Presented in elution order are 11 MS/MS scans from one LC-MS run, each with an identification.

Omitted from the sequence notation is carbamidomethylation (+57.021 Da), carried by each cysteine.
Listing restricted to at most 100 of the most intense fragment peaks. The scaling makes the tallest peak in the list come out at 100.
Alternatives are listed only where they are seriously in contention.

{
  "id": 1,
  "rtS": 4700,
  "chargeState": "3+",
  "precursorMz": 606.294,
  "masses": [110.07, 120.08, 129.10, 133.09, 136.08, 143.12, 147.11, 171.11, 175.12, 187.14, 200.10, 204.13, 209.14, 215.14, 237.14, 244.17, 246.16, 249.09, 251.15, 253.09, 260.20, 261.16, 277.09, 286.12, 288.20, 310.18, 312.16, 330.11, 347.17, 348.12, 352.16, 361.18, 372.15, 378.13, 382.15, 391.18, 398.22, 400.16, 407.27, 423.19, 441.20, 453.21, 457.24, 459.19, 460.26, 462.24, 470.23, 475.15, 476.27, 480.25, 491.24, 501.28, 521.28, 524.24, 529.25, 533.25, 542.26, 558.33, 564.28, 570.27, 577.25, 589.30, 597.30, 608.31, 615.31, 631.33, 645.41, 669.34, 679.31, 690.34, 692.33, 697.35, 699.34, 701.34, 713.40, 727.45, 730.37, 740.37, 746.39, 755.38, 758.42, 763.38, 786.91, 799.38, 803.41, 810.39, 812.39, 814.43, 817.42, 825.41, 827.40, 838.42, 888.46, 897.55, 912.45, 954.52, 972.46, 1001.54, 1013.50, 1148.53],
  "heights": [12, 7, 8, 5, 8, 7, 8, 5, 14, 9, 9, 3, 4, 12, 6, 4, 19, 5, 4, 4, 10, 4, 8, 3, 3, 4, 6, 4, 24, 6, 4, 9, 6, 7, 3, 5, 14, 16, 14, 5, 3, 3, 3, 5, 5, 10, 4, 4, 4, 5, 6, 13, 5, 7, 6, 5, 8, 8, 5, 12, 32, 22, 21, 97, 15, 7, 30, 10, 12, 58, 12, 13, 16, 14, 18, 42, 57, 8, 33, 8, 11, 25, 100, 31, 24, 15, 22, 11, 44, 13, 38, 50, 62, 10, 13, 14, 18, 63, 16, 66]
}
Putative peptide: AVFDHVASYHLTDDAR
Est. probability: 99%
Peak identities: H immonium at 110.07; F immonium at 120.08; Y immonium at 136.08; a2 at 143.12; b2 at 171.11; y1 at 175.12; y2 at 246.16; internal DHV at 352.16; y3 at 361.18; internal FDH at 400.16; b5 at 570.27; y5 at 577.25; b6 at 669.34; y6 at 690.34; b7 at 740.37; y7-NH3 at 810.39; b8 at 827.40; b9-H2O at 972.46; y10 at 1148.53

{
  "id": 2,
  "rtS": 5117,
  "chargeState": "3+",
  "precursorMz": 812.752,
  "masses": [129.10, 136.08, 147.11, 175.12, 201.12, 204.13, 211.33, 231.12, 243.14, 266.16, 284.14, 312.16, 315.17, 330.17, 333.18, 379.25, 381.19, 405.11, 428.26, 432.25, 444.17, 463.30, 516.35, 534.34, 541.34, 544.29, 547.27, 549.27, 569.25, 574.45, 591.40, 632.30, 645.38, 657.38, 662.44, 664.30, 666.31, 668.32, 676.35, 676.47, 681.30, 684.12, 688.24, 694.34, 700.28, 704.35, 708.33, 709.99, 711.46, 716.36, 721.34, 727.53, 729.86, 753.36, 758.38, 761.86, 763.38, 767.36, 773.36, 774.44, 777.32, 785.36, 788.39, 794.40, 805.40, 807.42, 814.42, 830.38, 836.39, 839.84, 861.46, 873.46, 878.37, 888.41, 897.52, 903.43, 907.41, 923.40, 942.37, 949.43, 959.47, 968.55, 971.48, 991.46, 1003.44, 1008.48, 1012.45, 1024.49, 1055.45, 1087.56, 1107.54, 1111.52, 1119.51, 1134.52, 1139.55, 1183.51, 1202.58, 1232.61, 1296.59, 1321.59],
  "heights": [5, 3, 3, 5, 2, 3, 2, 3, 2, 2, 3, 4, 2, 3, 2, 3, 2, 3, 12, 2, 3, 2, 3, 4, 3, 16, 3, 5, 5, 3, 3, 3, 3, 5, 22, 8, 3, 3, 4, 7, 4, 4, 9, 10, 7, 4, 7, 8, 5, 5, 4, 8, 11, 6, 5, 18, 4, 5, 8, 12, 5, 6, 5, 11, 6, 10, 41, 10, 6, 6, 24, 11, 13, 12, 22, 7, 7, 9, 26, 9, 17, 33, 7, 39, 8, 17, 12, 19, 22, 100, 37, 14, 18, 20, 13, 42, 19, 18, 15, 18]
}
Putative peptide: KHLVLAPWCEDPESEEQIKK
Est. probability: 99%
Peak identities: y1-H2O at 129.10; y1 at 147.11; b2 at 266.16; b3 at 379.25; internal CED at 405.11; internal PWC at 444.17; internal HLVL at 463.30; y4 at 516.35; y9^2 at 544.29; b5 at 591.40; y5 at 645.38; b6 at 662.44; y11^2 at 666.31; internal PWCED at 688.24; internal PESEEQ at 700.28; y6 at 774.44; b13^2 at 788.39; y13-H2O^2 at 830.38; y7 at 861.46; y9 at 1087.56; y10 at 1202.58

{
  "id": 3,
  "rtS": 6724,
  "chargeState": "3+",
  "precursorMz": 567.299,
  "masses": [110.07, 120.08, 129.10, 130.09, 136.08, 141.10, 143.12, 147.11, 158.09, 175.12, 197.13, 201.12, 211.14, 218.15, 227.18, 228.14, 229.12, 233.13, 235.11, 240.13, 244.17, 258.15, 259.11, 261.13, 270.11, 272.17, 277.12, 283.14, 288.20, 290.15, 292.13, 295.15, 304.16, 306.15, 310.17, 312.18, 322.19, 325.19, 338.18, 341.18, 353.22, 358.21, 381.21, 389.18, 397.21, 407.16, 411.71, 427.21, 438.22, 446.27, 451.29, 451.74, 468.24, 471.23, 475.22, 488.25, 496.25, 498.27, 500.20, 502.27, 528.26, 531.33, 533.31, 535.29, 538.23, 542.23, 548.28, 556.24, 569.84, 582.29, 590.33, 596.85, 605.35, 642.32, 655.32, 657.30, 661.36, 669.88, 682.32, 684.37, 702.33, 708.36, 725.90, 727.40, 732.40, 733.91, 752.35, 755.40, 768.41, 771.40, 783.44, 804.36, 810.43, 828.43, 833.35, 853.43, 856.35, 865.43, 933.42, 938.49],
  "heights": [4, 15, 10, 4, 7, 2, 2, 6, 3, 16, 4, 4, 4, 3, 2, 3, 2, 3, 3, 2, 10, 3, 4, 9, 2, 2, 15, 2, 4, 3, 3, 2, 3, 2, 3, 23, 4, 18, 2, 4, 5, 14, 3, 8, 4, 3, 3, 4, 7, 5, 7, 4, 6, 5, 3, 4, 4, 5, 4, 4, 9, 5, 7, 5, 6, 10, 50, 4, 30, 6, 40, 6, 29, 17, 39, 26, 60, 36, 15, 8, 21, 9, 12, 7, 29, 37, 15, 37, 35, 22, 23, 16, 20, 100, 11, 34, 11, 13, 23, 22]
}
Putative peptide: QLGVWATDPAAGSGTIR
Est. probability: 90%
Peak identities: y1-NH3 at 158.09; y1 at 175.12; y5-H2O^2 at 258.15; y2 at 288.20; b4-NH3 at 381.21; y4 at 446.27; y5 at 533.31; y6 at 590.33; y7 at 661.36; y8 at 732.40; b8-H2O at 853.43

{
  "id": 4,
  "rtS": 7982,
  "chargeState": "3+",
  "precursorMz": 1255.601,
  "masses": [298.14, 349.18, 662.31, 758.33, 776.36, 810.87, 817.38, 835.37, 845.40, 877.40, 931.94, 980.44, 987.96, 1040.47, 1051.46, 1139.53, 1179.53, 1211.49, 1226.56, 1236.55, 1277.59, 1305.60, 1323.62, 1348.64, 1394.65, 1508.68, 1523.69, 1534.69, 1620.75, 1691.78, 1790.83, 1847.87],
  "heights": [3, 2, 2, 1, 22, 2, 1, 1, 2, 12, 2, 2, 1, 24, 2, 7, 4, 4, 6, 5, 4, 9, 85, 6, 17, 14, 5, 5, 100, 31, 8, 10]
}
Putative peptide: LALSGPAETGGEGHACPLAQGVAPEAPSVYTPASGDSSR
Est. probability: 90%
Peak identities: internal PAE at 298.14; y3 at 349.18; y13^2 at 662.31; y8-H2O at 758.33; y8 at 776.36; y16^2 at 810.87; y9 at 877.40; b21^2 at 987.96; y10 at 1040.47; y11 at 1139.53; y12 at 1226.56; b14 at 1277.59; y13-H2O at 1305.60; y13 at 1323.62; b15 at 1348.64; y14 at 1394.65; b16 at 1508.68; y15 at 1523.69; y16 at 1620.75; y17 at 1691.78; y18 at 1790.83; y19 at 1847.87

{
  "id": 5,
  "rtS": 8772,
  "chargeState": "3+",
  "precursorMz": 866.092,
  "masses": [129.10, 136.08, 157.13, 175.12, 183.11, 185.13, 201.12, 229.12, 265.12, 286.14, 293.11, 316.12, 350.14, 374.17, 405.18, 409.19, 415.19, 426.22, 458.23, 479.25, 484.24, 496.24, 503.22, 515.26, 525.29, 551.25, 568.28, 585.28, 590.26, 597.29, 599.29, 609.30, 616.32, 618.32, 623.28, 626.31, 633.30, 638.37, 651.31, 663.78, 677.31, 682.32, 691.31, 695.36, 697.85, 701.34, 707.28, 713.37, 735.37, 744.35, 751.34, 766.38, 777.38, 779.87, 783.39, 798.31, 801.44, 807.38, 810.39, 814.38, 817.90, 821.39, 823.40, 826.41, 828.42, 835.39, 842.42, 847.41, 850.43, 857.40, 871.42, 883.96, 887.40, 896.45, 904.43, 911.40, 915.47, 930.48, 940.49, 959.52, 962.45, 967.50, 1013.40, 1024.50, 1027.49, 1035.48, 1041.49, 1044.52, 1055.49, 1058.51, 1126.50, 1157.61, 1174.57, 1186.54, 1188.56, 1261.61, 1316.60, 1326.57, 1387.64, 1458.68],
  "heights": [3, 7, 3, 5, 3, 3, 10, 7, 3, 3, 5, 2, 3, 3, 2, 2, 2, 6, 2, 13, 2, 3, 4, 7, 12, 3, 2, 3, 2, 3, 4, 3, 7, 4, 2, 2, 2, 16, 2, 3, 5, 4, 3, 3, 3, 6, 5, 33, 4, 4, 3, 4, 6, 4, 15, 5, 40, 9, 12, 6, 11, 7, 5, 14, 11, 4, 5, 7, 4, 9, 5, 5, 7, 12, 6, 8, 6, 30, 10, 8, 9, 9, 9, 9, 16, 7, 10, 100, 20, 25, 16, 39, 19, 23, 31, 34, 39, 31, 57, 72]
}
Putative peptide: ALETNPHDTM(ox)AELLNEYIVNHR
Est. probability: 99%
Peak identities: Y immonium at 136.08; a2 at 157.13; y1 at 175.12; b2 at 185.13; y3-NH3 at 409.19; y3 at 426.22; internal LETN at 458.23; y4 at 525.29; b11-H2O^2 at 590.26; b6 at 626.31; y5 at 638.37; b12^2 at 663.78; y6 at 801.44; y7 at 930.48; y8-NH3 at 1027.49; y8 at 1044.52; b10 at 1126.50; y9 at 1157.61; b12 at 1326.57

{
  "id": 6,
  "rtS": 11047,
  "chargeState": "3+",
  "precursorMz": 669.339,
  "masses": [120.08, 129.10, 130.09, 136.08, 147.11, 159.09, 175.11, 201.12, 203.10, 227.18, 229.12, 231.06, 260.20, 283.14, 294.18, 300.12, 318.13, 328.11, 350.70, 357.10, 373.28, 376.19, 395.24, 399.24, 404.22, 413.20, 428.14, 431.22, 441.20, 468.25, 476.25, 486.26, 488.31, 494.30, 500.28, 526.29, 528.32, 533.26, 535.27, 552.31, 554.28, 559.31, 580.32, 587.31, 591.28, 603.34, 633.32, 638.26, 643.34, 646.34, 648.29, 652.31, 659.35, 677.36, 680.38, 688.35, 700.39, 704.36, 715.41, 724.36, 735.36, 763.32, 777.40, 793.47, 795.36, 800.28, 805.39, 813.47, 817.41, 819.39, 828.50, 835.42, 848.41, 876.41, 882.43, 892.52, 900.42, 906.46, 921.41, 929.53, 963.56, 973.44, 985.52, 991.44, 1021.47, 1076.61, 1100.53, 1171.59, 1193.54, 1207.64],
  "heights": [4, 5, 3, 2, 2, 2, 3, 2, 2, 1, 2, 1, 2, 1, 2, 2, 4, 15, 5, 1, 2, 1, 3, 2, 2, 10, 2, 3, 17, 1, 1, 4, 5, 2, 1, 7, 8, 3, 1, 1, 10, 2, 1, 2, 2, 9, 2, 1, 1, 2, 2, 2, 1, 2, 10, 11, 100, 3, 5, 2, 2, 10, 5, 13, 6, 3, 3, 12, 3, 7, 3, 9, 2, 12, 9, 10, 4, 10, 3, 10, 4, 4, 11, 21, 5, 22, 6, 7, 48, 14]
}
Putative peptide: TTDLKEFADGDIPDDILK
Est. probability: 99%
Peak identities: F immonium at 120.08; y1-H2O at 129.10; y1-NH3 at 130.09; y1 at 147.11; internal DL-CO at 201.12; b2 at 203.10; internal IL at 227.18; internal DL at 229.12; internal DD at 231.06; y2 at 260.20; b3-H2O at 300.12; b3 at 318.13; internal PDD at 328.11; y6^2 at 350.70; y3 at 373.28; b4-H2O at 413.20; b4 at 431.22; internal DIPD at 441.20; internal KEFA at 476.25; internal DLKE at 486.26; y4 at 488.31; internal PDDIL at 554.28; b5 at 559.31; y5 at 603.34; b6 at 688.35; y6 at 700.39; y13^2 at 724.36; y7 at 813.47; b7-H2O at 817.41; b7 at 835.42; b8 at 906.46; y9 at 985.52; b9 at 1021.47; y10 at 1100.53; y11 at 1171.59; b11 at 1193.54

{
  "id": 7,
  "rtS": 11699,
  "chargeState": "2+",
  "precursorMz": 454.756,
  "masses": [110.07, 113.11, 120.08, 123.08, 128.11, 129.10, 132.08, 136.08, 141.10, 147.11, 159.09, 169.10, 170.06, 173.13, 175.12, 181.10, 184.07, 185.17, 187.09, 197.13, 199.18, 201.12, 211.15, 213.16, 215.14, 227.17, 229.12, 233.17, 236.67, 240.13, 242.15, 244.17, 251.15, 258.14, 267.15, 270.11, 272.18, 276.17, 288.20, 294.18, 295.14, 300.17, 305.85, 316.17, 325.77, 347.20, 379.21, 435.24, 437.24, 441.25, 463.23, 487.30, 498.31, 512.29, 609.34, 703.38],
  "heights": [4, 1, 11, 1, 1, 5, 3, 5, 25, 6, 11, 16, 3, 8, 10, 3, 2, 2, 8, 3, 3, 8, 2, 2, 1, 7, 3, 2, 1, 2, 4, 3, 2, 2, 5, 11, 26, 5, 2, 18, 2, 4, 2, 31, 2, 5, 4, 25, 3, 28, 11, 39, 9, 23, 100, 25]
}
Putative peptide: LWPAFFK
Est. probability: 99%
Peak identities: F immonium at 120.08; y1-H2O at 129.10; internal PA-CO at 141.10; y1 at 147.11; W immonium at 159.09; internal PA at 169.10; internal FF-CO at 267.15; a2 at 272.18; y2-H2O at 276.17; y2 at 294.18; internal FF at 295.14; b2 at 300.17; internal PAF at 316.17; b3-H2O at 379.21; y3 at 441.25; internal PAFF at 463.23; y4 at 512.29; y5 at 609.34

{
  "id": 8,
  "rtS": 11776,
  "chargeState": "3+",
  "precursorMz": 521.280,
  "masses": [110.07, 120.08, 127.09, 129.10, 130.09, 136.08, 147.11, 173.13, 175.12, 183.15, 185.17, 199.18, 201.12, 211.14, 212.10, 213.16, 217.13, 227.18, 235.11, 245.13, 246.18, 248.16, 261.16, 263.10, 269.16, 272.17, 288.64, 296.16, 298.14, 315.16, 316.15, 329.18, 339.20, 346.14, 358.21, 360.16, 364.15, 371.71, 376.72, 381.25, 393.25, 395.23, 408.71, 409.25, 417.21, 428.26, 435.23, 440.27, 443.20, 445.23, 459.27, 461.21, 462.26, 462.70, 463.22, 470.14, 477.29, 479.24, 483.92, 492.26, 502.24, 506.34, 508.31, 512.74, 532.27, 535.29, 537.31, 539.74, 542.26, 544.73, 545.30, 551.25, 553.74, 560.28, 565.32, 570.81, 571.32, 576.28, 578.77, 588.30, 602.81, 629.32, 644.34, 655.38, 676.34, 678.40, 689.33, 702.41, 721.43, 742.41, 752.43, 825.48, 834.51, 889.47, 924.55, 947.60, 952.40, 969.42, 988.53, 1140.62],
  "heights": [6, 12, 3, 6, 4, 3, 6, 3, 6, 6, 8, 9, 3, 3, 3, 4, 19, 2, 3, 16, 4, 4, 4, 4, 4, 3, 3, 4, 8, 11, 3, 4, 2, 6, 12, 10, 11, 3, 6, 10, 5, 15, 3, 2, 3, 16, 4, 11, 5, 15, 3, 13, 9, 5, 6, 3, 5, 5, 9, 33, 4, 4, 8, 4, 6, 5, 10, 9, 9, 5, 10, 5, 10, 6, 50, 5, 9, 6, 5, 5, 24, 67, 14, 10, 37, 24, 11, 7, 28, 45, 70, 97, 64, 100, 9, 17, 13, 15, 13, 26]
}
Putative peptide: LPFDTVFLHAM(ox)VR
Est. probability: 99%
Peak identities: H immonium at 110.07; F immonium at 120.08; y1 at 175.12; a2 at 183.15; b2 at 211.14; internal DTV-H2O at 298.14; y5^2 at 315.16; internal DTV at 316.15; internal FDT-H2O at 346.14; b3 at 358.21; internal PFD at 360.16; internal FDT at 364.15; y6^2 at 371.71; y4-CH4SO at 428.26; internal PFDT at 461.21; internal FDTV at 463.22; y4 at 492.26; y9^2 at 545.30; y5-CH4SO at 565.32; y10-CH4SO^2 at 570.81; y10^2 at 602.81; y5 at 629.32; y11^2 at 676.34; y6-CH4SO at 678.40; y6 at 742.41; y7-CH4SO at 825.48; y7 at 889.47; y8 at 988.53; y10-CH4SO at 1140.62
Apparently also in the isolation window: GPSSEAM(ox)HVGHLIPFIFTK (4+), giving y1 at 147.11; y2 at 248.16; y3 at 395.23; y4 at 508.31; y5 at 655.38; y6 at 752.43

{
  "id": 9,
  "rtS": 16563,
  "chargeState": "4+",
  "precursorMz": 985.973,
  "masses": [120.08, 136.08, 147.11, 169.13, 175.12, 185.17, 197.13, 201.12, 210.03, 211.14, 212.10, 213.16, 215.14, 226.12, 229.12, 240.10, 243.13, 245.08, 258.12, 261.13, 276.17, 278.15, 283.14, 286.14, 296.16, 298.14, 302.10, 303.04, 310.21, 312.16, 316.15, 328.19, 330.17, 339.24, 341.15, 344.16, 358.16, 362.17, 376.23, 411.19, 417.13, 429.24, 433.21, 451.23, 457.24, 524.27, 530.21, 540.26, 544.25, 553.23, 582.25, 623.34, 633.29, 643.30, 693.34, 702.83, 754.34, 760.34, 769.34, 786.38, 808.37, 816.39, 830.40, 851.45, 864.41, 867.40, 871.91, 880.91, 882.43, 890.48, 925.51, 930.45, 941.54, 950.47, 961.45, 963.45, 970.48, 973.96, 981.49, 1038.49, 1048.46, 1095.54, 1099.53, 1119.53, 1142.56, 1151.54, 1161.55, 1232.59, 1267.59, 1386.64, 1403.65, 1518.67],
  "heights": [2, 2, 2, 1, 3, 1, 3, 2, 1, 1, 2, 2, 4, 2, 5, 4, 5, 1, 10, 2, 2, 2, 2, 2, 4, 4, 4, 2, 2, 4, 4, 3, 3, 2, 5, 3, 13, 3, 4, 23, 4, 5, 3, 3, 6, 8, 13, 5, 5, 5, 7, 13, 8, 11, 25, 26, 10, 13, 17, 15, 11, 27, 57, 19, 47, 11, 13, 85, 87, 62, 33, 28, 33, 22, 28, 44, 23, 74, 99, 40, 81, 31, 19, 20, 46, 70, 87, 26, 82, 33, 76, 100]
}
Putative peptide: EQTPPTDLVLDGEDLELESVELDGNALSMHSTETQK
Est. probability: 99%
Peak identities: y1 at 147.11; internal LV-CO at 185.17; internal LS at 201.12; internal LV at 213.16; internal LE-CO at 215.14; internal DL at 229.12; b2-H2O at 240.10; internal LE at 243.13; internal ED at 245.08; internal TPP-H2O at 278.15; internal LDG at 286.14; internal TPP at 296.16; internal ESV-H2O at 298.14; internal DGE at 302.10; internal TDL-H2O at 312.16; internal ESV at 316.15; internal DLV at 328.19; internal TDL at 330.17; b3-H2O at 341.15; internal EDL at 358.16; y3 at 376.23; internal PPTD at 411.19; internal DGED at 417.13; internal TDLV at 429.24; internal PPTDLV at 623.34; y6 at 693.34; b7 at 769.34; y15^2 at 816.39; y7 at 830.40; b8-H2O at 864.41; y16-H2O^2 at 871.91; y16^2 at 880.91; b8 at 882.43; y17^2 at 930.45; y8 at 961.45; y18^2 at 973.96; b9 at 981.49; y19^2 at 1038.49; y9 at 1048.46; y10 at 1161.55; y11 at 1232.59; y13-NH3 at 1386.64; y13 at 1403.65; y14 at 1518.67

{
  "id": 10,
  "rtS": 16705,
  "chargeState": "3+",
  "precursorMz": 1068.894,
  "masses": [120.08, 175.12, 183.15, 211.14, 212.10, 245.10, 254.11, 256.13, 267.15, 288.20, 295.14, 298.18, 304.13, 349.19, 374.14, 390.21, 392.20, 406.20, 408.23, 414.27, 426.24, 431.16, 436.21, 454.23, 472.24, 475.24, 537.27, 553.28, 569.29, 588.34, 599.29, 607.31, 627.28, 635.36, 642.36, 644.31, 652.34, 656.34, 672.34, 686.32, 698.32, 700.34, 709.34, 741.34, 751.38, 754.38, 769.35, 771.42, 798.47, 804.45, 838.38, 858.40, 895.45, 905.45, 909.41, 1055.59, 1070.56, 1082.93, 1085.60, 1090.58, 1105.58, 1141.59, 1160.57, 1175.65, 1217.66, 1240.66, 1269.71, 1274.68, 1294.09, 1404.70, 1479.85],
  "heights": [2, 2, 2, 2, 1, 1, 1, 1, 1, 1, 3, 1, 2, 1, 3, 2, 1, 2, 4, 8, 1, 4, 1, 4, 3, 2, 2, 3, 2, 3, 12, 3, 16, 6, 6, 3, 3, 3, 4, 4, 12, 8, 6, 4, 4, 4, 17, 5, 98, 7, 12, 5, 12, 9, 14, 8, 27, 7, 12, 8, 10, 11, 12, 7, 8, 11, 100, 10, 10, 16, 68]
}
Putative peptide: FFLEYVPM(ox)EGPVAASAPLPSSSIPLSSPLGK
Est. probability: 90%
Peak identities: F immonium at 120.08; internal PL-CO at 183.15; internal PL at 211.14; internal PM(ox) at 245.10; internal SAP at 256.13; a2 at 267.15; b2 at 295.14; internal LPS at 298.18; internal PM(ox)E at 374.14; internal FLE at 390.21; internal LEY at 406.20; b3 at 408.23; y4 at 414.27; internal PM(ox)EG at 431.16; internal PSSSI at 472.24; b4 at 537.27; internal PLPSSS at 569.29; y6 at 588.34; internal PM(ox)EGPV at 627.28; y13^2 at 635.36; a5 at 672.34; b5 at 700.34; y8 at 798.47; y11 at 1085.60; y13 at 1269.71; y15 at 1479.85

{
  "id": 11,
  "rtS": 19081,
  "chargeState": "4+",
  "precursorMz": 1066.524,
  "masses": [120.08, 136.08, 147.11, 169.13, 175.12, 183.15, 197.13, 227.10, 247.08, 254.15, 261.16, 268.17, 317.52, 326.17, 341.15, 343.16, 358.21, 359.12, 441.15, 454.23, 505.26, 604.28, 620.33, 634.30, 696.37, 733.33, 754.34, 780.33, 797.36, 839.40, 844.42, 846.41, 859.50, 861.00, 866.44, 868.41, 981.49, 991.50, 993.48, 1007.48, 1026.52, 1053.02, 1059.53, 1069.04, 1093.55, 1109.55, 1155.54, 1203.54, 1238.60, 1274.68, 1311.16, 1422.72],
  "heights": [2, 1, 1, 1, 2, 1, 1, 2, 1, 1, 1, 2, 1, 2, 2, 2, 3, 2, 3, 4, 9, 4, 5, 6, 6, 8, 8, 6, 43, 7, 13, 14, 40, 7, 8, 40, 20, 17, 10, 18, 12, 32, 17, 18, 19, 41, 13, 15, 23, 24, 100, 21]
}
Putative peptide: YKDENFPLFMDELPENLEGNPHLVALQQLAYEGETAK
Est. probability: 90%
Peak identities: F immonium at 120.08; Y immonium at 136.08; y1 at 147.11; internal PE at 227.10; internal MD at 247.08; internal PEN at 341.15; internal FPL at 358.21; internal DEN at 359.12; internal LPEN at 454.23; y5 at 505.26; internal PLFMD at 604.28; y6 at 634.30; b6-NH3 at 780.33; b6 at 797.36; y8 at 868.41; y9 at 981.49; y27^3 at 993.48; b8 at 1007.48; y10 at 1109.55; y24^2 at 1311.16

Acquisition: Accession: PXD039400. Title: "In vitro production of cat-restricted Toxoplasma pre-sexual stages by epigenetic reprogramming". The study covers Homo sapiens and Toxoplasma gondii RH. The study tests whether the transcription factors AP2XII-1 and AP2XI-2 repress merozoite genes in Toxoplasma tachyzoites. Human fibroblasts were infected with an RH strain in which both factors carry auxin-inducible degrons. The cells were treated with indole-3-acetic acid for 24, 32 or 48 h or mock-treated, and whole-proteome changes were measured in three biological replicates per condition. Conditions of this sample: strain: RH AP2XII-1 mAID / AP2XI-2 mAID; material: infected human foreskin fibroblast cells; genotype: AP2XII-1 and AP2XI-2 conditional double knockdown (auxin-inducible degron); treatment: indole-3-acetic acid (AP2 depletion); time: 48 h; medium: DMEM with 10% fetal bovine serum. Digestion protease: trypsin. Acquisition was done on Q Exactive HF.